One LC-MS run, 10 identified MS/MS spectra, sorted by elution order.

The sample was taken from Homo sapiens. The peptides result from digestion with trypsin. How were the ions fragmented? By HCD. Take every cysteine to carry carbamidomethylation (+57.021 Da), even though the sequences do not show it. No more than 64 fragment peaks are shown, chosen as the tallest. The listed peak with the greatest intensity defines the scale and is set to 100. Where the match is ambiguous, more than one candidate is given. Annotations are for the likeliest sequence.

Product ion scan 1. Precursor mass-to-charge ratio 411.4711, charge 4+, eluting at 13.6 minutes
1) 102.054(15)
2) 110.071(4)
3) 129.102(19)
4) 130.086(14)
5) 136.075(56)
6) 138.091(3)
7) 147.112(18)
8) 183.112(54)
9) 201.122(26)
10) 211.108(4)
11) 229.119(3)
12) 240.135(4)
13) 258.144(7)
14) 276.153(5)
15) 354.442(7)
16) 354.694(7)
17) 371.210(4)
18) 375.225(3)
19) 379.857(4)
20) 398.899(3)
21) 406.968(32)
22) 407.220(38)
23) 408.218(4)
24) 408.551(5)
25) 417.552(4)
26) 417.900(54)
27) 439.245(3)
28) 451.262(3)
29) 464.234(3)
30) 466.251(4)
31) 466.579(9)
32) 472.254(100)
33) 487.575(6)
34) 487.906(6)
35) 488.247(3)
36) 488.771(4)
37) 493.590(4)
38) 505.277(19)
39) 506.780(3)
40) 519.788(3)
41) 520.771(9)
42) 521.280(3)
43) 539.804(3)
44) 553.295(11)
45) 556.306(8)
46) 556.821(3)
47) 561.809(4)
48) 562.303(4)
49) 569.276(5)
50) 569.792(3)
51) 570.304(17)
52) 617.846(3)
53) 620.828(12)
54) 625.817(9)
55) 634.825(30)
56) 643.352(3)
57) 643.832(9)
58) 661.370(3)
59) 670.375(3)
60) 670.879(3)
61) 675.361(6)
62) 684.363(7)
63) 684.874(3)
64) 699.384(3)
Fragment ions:
y1: 147.11
y2: 276.15
y3: 375.23
y7++: 451.26
y8++: 519.79
y9+++: 398.90
y10+++: 417.90
y11+++: 472.25
y11++++: 354.44
y12+++: 505.28
b2: 229.12
b10++: 634.83
b11++: 684.36
y1-H2O: 129.10
y1-NH3: 130.09
y2-H2O: 258.14
y10-NH3++: 617.85
b2-H2O: 211.11
b9-H2O++: 569.28
b10-H2O++: 625.82
b11-H2O++: 675.36
a1: 102.05
a2: 201.12
precursor-H2O++++: 406.97
precursor-NH3++++: 407.22
Imm-H: 110.07
Imm-Y: 136.08
y11++++ isotope: 354.69
First choice: EVYGRHQREIVEK (confident)

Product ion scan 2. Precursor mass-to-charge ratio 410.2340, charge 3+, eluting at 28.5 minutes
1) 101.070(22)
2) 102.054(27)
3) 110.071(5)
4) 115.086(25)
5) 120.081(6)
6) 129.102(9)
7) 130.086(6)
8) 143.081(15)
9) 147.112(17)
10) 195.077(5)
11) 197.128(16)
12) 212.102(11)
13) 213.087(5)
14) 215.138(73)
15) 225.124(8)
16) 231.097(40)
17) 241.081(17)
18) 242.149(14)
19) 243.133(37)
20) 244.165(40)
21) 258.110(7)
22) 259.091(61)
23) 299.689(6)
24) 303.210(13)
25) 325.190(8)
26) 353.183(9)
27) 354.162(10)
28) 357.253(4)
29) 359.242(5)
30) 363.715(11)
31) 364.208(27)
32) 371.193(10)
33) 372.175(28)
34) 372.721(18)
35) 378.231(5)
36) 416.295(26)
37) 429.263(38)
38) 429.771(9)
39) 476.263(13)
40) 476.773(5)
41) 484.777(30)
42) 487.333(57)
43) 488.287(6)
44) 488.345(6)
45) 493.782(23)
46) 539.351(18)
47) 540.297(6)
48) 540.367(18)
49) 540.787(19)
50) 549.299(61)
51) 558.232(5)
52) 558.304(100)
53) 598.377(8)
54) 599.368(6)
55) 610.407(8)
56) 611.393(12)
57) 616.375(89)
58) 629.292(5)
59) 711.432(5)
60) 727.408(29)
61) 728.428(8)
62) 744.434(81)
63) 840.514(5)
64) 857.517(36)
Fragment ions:
y1: 147.11
y2: 303.21
y3: 416.30
y4: 487.33
y5: 616.38
y6: 744.43
y6++: 372.72
y7: 857.52
y7++: 429.26
y8++: 493.78
y9++: 558.30
b2: 243.13
b3: 372.18
y1-H2O: 129.10
y1-NH3: 130.09
y5-H2O++: 299.69
y6-NH3: 727.41
y6-H2O++: 363.72
y6-NH3++: 364.21
y8-H2O++: 484.78
y9-H2O++: 549.30
b2-H2O: 225.12
b3-H2O: 354.16
a2: 215.14
int(EE-CO): 231.10
int(EE-H2O): 241.08
int(LQ): 242.15
int(QE): 258.11
int(EE): 259.09
int(ELQ-H2O): 353.18
int(ELQ): 371.19
Imm-Q: 101.07
Imm-E: 102.05
First choice: IEELQEALRK (confident)

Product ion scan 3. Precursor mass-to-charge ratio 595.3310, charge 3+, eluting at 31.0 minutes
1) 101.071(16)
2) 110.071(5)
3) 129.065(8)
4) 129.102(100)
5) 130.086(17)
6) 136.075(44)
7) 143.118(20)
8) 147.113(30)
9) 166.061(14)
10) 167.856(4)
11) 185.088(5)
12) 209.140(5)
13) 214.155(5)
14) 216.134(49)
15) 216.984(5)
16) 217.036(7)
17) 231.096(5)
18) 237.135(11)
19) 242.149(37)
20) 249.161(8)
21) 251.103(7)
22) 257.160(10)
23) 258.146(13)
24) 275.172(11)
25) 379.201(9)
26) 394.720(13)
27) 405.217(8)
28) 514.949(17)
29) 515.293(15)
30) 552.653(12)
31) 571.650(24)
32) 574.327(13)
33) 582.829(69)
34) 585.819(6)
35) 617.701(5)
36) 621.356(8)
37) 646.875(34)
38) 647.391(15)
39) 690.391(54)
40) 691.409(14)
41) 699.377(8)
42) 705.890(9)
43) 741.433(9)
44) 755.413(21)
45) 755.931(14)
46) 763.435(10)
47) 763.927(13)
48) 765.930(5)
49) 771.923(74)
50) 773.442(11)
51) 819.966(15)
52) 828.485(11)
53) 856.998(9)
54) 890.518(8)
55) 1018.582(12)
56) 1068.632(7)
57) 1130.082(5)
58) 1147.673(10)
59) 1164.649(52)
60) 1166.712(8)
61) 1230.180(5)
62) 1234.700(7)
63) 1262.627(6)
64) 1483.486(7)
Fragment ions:
y1: 147.11
y2: 275.17
y10: 1164.65
y10++: 582.83
y11++: 646.88
y12++: 690.39
y13++: 771.92
y13+++: 514.95
y15+++: 571.65
b2: 129.07
b3: 242.15
b4: 405.22
b14++: 755.41
y1-H2O: 129.10
y1-NH3: 130.09
y2-H2O: 257.16
y2-NH3: 258.15
b7-H2O: 699.38
b8-NH3++: 379.20
a2: 101.07
a3: 214.16
int(SK): 216.13
int(YS): 251.10
Imm-Y: 136.08
First choice: AGIYSKPGGYRLFVQK (confident)

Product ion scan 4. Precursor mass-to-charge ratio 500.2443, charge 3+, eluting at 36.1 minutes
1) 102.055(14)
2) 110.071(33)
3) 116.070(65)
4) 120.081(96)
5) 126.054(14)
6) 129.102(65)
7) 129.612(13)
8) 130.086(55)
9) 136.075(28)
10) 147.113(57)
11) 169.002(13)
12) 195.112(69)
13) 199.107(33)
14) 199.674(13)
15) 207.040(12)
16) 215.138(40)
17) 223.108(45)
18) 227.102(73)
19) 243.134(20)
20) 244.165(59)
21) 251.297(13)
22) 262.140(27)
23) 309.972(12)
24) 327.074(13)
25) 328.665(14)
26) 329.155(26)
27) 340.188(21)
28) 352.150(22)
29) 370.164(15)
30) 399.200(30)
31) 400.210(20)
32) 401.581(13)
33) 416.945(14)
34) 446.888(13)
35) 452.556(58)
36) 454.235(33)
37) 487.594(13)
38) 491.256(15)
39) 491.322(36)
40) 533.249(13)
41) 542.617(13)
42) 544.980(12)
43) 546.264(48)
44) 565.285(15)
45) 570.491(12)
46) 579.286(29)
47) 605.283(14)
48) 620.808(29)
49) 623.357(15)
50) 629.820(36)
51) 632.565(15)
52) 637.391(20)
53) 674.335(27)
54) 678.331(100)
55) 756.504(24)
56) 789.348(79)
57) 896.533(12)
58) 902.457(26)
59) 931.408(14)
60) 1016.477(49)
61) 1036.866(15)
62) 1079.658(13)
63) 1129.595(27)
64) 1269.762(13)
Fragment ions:
y1: 147.11
y2: 262.14
y3: 399.20
y4: 546.26
y5: 674.34
y6: 789.35
y8: 1016.48
y9++: 565.29
y11++: 678.33
y11+++: 452.56
b3: 370.16
y1-H2O: 129.10
y1-NH3: 130.09
y5-H2O++: 328.67
y5-NH3++: 329.16
y10-H2O++: 620.81
b2-H2O: 223.11
b3-H2O: 352.15
b5-H2O: 579.29
a1: 116.07
int(PE-CO): 199.11
int(EL-CO): 215.14
int(PE): 227.10
int(EL): 243.13
int(PEL): 340.19
Imm-E: 102.06
Imm-H: 110.07
Imm-F: 120.08
First choice: [Acetyl]-TPELNLDQFHDK (confident)

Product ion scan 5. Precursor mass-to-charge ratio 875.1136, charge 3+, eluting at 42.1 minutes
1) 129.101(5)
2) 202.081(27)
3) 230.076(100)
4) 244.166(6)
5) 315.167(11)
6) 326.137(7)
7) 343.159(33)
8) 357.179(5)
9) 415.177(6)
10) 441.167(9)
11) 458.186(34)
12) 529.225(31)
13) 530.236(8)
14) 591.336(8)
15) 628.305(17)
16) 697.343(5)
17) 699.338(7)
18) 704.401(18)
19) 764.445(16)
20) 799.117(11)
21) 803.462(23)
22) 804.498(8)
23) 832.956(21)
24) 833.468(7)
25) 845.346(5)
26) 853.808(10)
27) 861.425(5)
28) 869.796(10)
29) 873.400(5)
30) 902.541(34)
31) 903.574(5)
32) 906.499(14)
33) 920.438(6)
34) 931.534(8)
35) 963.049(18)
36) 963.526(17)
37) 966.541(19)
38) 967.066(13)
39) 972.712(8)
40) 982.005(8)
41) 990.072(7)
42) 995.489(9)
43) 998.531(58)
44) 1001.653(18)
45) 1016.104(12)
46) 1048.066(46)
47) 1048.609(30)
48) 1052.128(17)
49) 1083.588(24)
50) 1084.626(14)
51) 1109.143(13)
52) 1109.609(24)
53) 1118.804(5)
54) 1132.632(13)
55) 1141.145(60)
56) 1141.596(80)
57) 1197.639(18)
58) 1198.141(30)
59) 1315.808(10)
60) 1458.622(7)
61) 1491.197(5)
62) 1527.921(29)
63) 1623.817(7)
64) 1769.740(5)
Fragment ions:
y6: 704.40
y7: 803.46
y8: 902.54
y16++: 832.96
y19++: 998.53
y20++: 1048.07
y21++: 1083.59
y23++: 1197.64
b2: 230.08
b3: 343.16
b4: 458.19
b5: 529.23
b7: 699.34
y1-H2O: 129.10
b3-NH3: 326.14
b4-NH3: 441.17
a2: 202.08
a3: 315.17
int(DAVA): 357.18
y23++ isotope: 1198.14
First choice: NDLDAVALM[Oxidation]HPDGSAVVVVLNRSSK (fairly confident)

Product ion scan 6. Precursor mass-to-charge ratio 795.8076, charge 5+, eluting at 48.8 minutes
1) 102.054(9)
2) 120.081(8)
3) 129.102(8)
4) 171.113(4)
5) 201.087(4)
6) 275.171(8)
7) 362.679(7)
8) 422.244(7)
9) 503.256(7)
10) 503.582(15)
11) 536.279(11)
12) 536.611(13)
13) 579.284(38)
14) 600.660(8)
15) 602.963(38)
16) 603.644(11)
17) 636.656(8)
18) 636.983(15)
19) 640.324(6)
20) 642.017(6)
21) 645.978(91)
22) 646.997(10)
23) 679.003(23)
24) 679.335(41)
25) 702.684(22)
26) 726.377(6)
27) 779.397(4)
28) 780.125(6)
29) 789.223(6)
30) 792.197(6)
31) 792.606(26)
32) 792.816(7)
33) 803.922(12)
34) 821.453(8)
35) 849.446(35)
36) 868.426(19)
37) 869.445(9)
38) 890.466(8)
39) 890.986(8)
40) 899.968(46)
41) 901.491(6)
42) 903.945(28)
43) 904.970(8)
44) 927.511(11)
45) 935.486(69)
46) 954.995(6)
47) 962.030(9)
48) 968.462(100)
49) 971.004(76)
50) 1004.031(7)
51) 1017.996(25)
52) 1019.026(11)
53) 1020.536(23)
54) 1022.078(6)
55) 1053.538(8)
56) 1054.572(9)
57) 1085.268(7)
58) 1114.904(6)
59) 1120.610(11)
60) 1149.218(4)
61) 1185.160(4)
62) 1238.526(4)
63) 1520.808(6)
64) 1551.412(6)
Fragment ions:
y3: 275.17
y4: 422.24
y15++: 849.45
y16++: 899.97
y17++: 935.49
y18++: 971.00
y19++: 1020.54
b7++: 362.68
b13+++: 503.26
b14++: 803.92
b14+++: 536.28
b15++: 868.43
b15+++: 579.28
b16++: 903.95
b16+++: 602.96
b17++: 968.46
b17+++: 645.98
b18++: 1018.00
b18+++: 679.00
b19++: 1053.54
b19+++: 702.68
y1-H2O: 129.10
precursor-H2O^5: 792.20
int(VA): 171.11
int(EA): 201.09
Imm-E: 102.05
Imm-F: 120.08
b14+++ isotope: 536.61
b18+++ isotope: 679.34
First choice: RSGSQAHEQRLQEVEAEVAATGTYQLRESELVFGAK (fairly confident)

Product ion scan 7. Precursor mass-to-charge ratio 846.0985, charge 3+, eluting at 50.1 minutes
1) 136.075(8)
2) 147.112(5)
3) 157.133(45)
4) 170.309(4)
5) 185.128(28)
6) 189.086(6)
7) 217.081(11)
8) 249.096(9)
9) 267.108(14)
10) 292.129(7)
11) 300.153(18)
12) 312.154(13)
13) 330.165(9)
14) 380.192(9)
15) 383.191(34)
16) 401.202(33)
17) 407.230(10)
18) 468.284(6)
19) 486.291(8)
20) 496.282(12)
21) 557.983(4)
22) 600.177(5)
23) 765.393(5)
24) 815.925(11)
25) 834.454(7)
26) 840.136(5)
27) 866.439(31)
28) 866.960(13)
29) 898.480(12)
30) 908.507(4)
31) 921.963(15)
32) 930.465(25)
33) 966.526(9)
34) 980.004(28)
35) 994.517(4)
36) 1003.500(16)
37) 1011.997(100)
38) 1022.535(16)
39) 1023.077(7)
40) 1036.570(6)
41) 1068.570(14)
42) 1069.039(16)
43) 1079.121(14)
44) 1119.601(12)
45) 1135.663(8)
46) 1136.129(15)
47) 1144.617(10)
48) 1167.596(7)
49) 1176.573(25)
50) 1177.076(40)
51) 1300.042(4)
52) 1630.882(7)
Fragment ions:
y1: 147.11
y13++: 765.39
y15++: 866.44
y16++: 930.47
y17++: 1012.00
y20++: 1176.57
b2: 185.13
b3: 300.15
b4: 401.20
y16-NH3++: 921.96
y17-CH4SO++: 980.00
b4-H2O: 383.19
b5-H2O: 496.28
a2: 157.13
int(DT-CO): 189.09
int(DT): 217.08
int(YQ): 292.13
int(IDT-H2O): 312.15
int(IDT): 330.17
Imm-Y: 136.08
y20++ isotope: 1177.08
First choice: AIDTIYQTTDFSGIRNISFM[Oxidation]VK (fairly confident)

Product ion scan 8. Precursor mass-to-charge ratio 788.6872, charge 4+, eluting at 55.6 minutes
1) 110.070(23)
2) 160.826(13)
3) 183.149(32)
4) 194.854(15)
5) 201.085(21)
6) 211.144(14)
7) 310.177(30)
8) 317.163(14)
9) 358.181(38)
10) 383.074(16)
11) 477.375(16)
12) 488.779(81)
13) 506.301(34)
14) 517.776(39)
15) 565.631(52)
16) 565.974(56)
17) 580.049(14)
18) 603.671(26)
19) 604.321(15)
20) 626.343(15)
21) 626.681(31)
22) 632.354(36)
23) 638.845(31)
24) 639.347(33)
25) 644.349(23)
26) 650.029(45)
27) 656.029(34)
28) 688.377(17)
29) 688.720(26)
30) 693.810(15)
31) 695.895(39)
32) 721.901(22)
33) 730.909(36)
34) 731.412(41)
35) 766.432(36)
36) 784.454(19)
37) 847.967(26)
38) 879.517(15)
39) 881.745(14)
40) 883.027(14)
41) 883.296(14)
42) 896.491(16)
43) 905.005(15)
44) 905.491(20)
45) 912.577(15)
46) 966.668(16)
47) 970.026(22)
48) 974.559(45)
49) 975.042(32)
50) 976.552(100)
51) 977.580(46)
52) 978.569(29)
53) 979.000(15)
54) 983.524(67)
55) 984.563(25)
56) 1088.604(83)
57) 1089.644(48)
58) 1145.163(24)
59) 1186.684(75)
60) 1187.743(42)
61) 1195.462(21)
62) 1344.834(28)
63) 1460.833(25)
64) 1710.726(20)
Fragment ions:
y2: 310.18
y4: 506.30
y6: 766.43
y7: 879.52
y8: 976.55
y8++: 488.78
y9: 1089.64
y10: 1186.68
y26+++: 984.56
b2: 201.09
b9++: 517.78
b11++: 638.85
b13++: 730.91
b15++: 847.97
b15+++: 565.63
b17+++: 632.35
b18++: 983.52
b18+++: 656.03
b19+++: 688.38
b20++: 1088.60
b13-H2O++: 721.90
int(PL-CO): 183.15
int(PL): 211.14
int(PIM[Oxidation]): 358.18
Imm-H: 110.07
b11++ isotope: 639.35
b13++ isotope: 731.41
First choice: EALHERANLLEIAPHLSAPLPIM[Oxidation]LPVYK (fairly confident)

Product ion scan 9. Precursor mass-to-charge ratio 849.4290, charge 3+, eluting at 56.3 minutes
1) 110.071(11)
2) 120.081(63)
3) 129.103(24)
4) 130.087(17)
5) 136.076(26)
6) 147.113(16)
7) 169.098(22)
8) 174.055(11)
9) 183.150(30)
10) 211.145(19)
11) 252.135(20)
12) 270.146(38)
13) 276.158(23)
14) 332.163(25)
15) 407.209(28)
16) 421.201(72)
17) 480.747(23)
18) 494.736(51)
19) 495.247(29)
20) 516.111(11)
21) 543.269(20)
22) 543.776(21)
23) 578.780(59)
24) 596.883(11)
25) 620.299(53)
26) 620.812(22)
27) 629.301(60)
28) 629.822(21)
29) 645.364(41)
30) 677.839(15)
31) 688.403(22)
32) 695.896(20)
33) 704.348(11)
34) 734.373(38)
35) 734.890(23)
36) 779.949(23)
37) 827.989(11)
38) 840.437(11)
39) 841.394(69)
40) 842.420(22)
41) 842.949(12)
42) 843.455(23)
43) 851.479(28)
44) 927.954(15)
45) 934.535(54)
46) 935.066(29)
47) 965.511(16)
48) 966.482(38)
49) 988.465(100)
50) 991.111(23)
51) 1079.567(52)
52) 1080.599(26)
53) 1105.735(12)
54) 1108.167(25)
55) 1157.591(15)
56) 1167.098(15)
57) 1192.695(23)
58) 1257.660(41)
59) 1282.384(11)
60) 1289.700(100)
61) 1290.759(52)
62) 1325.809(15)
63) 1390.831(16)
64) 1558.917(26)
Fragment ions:
y1: 147.11
y2: 276.16
y8: 966.48
y9: 1079.57
y11: 1289.70
y11++: 645.36
b5: 704.35
b6: 841.39
b6++: 421.20
b7: 988.47
b7++: 494.74
b8++: 543.27
b9++: 578.78
b10++: 629.30
b11++: 677.84
b12++: 734.37
y1-H2O: 129.10
y1-NH3: 130.09
b10-H2O++: 620.30
int(PA): 169.10
int(PL-CO): 183.15
int(PL): 211.15
int(PAT-H2O): 252.14
int(PAT): 270.15
Imm-H: 110.07
Imm-F: 120.08
Imm-Y: 136.08
b8++ isotope: 543.78
First choice: [Acetyl]-DYVRQHFPATPLLDYALEVEK (confident)

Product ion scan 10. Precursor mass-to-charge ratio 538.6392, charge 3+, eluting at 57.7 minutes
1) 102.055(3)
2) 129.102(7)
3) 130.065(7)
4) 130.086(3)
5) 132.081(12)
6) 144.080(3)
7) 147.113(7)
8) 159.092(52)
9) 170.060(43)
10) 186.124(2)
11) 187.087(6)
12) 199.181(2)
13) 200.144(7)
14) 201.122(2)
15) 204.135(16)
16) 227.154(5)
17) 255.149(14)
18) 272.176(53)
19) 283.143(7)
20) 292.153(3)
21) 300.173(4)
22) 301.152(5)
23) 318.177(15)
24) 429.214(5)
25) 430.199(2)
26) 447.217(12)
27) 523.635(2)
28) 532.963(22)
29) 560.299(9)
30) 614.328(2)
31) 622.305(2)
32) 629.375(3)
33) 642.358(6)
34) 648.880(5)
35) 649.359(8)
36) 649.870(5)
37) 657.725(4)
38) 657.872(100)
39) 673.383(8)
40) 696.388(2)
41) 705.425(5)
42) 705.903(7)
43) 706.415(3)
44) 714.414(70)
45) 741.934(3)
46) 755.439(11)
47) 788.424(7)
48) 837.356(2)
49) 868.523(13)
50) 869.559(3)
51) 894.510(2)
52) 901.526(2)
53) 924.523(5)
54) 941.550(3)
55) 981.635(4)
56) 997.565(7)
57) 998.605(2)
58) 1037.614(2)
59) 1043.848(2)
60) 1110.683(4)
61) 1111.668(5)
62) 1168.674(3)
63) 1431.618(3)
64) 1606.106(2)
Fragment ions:
y1: 147.11
y2: 204.14
y3: 318.18
y4: 447.22
y5: 560.30
y6: 673.38
y7: 788.42
y12++: 657.87
y13++: 714.41
b2: 300.17
b11++: 648.88
b12++: 705.90
y1-H2O: 129.10
y1-NH3: 130.09
y2-H2O: 186.12
y3-NH3: 301.15
y4-H2O: 429.21
y4-NH3: 430.20
y9-NH3: 997.57
y12-NH3++: 649.36
b5-NH3++: 292.15
b6-NH3: 696.39
a2: 272.18
precursor-NH3+++: 532.96
Imm-E: 102.06
Imm-W: 159.09
First choice: WIGSRIIDLLENGK (confident)